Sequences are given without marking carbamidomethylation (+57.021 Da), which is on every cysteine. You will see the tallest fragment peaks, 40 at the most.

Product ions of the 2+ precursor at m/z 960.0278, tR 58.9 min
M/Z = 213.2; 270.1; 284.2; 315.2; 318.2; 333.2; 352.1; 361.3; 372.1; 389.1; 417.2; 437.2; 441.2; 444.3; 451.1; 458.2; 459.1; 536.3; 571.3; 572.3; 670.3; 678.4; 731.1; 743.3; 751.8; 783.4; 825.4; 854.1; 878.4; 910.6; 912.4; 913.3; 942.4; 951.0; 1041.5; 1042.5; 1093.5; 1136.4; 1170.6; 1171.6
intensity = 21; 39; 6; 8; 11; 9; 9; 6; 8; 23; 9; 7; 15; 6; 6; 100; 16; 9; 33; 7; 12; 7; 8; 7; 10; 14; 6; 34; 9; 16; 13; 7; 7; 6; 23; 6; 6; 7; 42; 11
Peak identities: 361.3 (y(2)) | 458.2 (y(3)) | 571.3 (y(4)) | 670.3 (y(5)) | 783.4 (y(6)) | 912.4 (y(7)) | 1041.5 (y(8)) | 1170.6 (y(9)) | 678.4 (y(11)²⁺) | 751.8 (y(12)²⁺) | 825.4 (y(13)²⁺) | 854.1 (y(14)²⁺) | 910.6 (y(15)²⁺) | 213.2 (b(2)) | 270.1 (b(3)) | 417.2 (b(4)) | 878.4 (b(8)) | 1136.4 (b(10)) | 441.2 (y(3)-NH3) | 389.1 (a(4)) | 536.3 (a(5)) | 951.0 (parent-H2O²⁺) | 459.1 (y(3) iso1) | 572.3 (y(4) iso1) | 913.3 (y(7) iso1) | 1042.5 (y(8) iso1) | 1171.6 (y(9) iso1)
Leading candidate: VLGFFGKEEELVIPWR - firm
Calculated monoisotopic mass: 1918.0353 Da
Mass error: +3.0 ppm
Intensity explained: 84%
Backbone bonds with an ion: 13 of 15
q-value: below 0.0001

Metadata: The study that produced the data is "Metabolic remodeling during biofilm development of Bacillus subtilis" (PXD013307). The sample was obtained from Bacillus subtilis subsp. subtilis NCIB 3610 = ATCC 6051 = DSM 10. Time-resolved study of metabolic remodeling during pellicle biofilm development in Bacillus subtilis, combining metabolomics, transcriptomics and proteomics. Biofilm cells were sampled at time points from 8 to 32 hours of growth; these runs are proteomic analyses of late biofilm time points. Proteins were cut into peptides with trypsin. Ion dissociation was performed by HCD. Fragment masses are of low resolution, good to about 0.5 m/z.